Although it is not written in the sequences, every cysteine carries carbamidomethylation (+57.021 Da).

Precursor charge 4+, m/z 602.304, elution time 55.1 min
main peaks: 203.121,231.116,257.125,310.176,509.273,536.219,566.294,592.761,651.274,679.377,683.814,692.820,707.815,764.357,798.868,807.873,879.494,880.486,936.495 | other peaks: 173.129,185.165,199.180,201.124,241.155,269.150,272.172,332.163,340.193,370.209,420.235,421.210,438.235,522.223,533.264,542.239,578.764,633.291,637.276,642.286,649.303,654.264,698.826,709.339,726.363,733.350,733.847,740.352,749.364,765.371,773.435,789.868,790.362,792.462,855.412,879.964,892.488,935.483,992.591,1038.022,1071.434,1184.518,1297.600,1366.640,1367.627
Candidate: MVTGMQSYHHELLSLLGAQYK
Assignment confidence: almost certain
Mods: none; Elemental formula: C107H168N28O31S2; Theoretical neutral mass: 2405.1872 Da; Bonds covered: 12 of 20; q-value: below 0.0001; Order not shown by the fragments: M1-V2, G4-Q6, S7-E11, Y20-K21
Explained peaks: int VT-CO at 173.129 | int VT at 201.124 | a2 at 203.121 | b2 at 231.116 | int GAQ at 257.125 | y2 at 310.176 | b3 at 332.163 | y6(2+) at 340.193 | int LGAQ at 370.209 | y3-NH3 at 421.210 | y3 at 438.235 | y4 at 509.273 | y5 at 566.294 | b11(2+) at 651.274 | y6 at 679.377 | b12(2+) at 707.815 | b13(2+) at 764.357 | y7 at 792.462 | b14-H2O(2+) at 798.868 | b14(2+) at 807.873 | b15-H2O(2+) at 855.412 | y8 at 879.494 | y15(2+) at 879.964 | y8 13C at 880.486 | y16-NH3(2+) at 935.483 | y18(2+) at 1038.022

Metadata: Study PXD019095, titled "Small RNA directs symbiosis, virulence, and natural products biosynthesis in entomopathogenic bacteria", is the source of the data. In terms of species, the sample is from Photorhabdus laumondii. The digest was prepared with trypsin. MS instrument: Q Exactive.